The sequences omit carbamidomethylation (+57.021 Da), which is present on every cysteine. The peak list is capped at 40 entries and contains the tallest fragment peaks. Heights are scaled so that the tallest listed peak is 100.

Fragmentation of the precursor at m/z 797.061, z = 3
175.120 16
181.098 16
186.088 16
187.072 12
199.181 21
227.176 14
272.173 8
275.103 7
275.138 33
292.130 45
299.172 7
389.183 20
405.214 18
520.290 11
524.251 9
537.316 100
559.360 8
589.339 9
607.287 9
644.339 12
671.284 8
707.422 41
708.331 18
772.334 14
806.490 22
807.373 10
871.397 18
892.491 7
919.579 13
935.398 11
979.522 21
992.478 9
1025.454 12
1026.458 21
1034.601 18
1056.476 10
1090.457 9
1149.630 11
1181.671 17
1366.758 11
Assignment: YQIIKELFAYGQYTM[Oxidation]TM[Oxidation]TR (prob. 90%)
Modifications: oxidation on M15 and oxidation on M17
Elemental formula: C108H165N25O32S2
Calculated monoisotopic mass: 2388.1494 Da
Share of listed intensity explained: 26%
Backbone bonds with an ion: 7 of 18
Source protein: Putative Vitamin B12 transporter BtuB (NITMOv2_1830, A0A0K2GBC1)
Residues: 546-564
Observed mass: 2388.161 Da
Residues whose order the peaks leave open: Y1-Q2, I4-Q12, T16-T18
Fragment annotation:
ion	m/z
b2	292.130
y6-CH4SO	708.331
y7-CH4SO	871.397
b3	405.214
y1	175.120
y6	772.334
y7	935.398
y9-CH4SO	1056.476
y4	524.251
y5-CH4SO	607.287
y5	671.284
b2-NH3	275.103
Probable co-eluting peptide: LLGQFDLVGIPPAPR, charge 2, m/z 796.97; its peaks: b2 227.176, y2 272.173, y5 537.316, y7 707.422, y8 806.490, y9 919.579, y10 1034.601, y11 1181.671, y13 1366.758

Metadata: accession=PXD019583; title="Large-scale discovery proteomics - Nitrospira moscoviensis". Sample origin: Nitrospira moscoviensis. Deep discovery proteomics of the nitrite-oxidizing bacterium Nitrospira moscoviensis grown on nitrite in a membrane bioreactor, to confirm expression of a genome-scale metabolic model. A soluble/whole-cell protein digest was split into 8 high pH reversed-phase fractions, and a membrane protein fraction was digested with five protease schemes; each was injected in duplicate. Experimental condition: strain: M-1; genome: NZ_CP011801.1; material: cells; medium: NOB mineral salts medium with nitrite; setting: membrane bioreactor, steady state; extract: membrane protein fraction (DDM solubilised). Enzymatic digestion was performed using trypsin. The instrument used was Q Exactive.